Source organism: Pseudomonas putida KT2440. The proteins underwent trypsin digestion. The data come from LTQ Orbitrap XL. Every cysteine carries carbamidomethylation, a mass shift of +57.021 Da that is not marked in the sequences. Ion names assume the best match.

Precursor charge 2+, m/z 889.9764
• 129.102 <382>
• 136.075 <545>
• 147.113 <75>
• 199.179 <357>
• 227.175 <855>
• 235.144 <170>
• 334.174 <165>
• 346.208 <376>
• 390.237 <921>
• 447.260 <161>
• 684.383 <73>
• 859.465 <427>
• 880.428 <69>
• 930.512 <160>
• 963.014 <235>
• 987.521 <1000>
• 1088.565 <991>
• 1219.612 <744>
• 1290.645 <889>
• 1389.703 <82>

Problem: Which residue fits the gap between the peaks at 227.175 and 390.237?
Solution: Gap of 163.062 observed, consistent with residue mass 163.063 for tyrosine (Y).

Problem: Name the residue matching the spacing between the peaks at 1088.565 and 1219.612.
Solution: Between the peaks lies a gap of 131.047, matching methionine (M), for which the residue mass is 131.040.

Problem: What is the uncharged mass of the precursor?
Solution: Neutral mass: 1777.938 Da; formula: (m/z − 1.00728) × 2.

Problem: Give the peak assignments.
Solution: 147.113 [y1 +K], 346.208 [y3 +AQ], 859.465 [y8], 930.512 [y9 +A], 987.521 [y10 +G], 1088.565 [y11 +T], 1219.612 [y12 +M], 1290.645 [y13 +A], 1389.703 [y14 +V], 227.175 [b2 +LL], 390.237 [b3 +Y], 129.102 [y1-H2O], 199.179 [a2], 334.174 [internal-YVA], 447.260 [internal-LYVA], 136.075 [imm. Y]

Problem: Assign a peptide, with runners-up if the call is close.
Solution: LLYVAMTGASQNALAQK - 99%

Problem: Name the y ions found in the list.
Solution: y1, y3, y8, y9, y10, y11, y12, y13 and y14.

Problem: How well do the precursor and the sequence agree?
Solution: -0.8 ppm, based on a calculated m/z of 889.9771.

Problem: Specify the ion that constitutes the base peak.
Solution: The identity of the m/z 987.521 peak is y10: the last 10 residues (GASQNALAQK), charge 1+.